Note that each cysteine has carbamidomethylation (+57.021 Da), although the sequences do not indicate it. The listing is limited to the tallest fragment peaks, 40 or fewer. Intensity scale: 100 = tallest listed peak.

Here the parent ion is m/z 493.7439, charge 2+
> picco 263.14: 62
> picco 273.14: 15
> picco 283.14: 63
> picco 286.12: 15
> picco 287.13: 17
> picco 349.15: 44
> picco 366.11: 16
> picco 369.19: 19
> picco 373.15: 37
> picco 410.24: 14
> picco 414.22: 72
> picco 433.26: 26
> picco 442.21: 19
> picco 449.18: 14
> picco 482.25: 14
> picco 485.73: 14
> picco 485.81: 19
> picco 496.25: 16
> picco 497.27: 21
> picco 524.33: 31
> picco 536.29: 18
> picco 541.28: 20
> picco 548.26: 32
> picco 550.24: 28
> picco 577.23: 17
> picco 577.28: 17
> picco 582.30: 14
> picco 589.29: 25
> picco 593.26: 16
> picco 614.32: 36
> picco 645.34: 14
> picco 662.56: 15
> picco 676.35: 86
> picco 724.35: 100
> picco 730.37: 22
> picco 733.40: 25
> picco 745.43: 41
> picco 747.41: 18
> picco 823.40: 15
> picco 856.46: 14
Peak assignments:
263.14 → y2 +PF
548.26 → y5 +PGM
676.35 → y6 +K
823.40 → y7 +F
536.29 → b4
724.35 → b6 +GM
283.14 → a2
286.12 → int PGM
414.22 → int KPGM
First choice: YFKPGMPF (0.98)
Elemental formula: C50H67N9O10S
Calculated monoisotopic mass: 985.4732 Da
Cleavages seen: 5 of 7
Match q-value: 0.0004
Taxon: Homo sapiens
Neutral mass: 985.473 Da
Cleavage: one end was not made by the enzyme

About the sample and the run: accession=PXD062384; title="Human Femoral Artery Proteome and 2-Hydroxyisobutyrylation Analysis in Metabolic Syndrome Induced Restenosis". This one is from Homo sapiens. Tissue ground in liquid nitrogen, lysed in Triton X-100 buffer with protease inhibitors, acetone precipitated, trypsin digested, reduced and alkylated, desalted on Strata X SPE; Khib peptide enrichment for the modification analysis; timsTOF Pro LC-MS/MS. Protease: trypsin. What were the spectra measured on? timsTOF Pro. Note that fragments of known charge are reported as if singly charged.